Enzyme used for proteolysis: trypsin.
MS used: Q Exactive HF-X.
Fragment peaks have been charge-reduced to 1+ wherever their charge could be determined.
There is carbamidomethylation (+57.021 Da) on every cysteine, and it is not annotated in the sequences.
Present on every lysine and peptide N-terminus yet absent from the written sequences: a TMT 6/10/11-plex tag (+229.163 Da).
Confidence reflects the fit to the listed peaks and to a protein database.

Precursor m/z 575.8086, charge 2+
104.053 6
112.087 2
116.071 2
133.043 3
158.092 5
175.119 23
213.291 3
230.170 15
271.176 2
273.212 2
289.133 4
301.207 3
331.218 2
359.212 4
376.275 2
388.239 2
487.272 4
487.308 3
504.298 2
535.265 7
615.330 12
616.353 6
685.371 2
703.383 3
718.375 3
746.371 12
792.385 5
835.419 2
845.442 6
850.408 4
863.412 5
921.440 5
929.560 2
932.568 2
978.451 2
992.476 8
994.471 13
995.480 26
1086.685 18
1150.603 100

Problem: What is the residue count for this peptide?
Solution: Residues: 8.

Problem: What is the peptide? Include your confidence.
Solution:
* ASVESCIR (secure, 99%)

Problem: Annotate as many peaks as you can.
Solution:
immonium R-NH3	112.09
immonium C(cam)	133.04
y1-NH3	158.09
y1	175.12
cleaved tag	230.17
y2-NH3	271.18
a1	273.21
b1	301.21
b2	388.24
b3	487.31
y4	535.27
b4	616.35
b5-H2O	685.37
b5	703.38
a6	835.42
y7	850.41
b6	863.41
prec	1150.60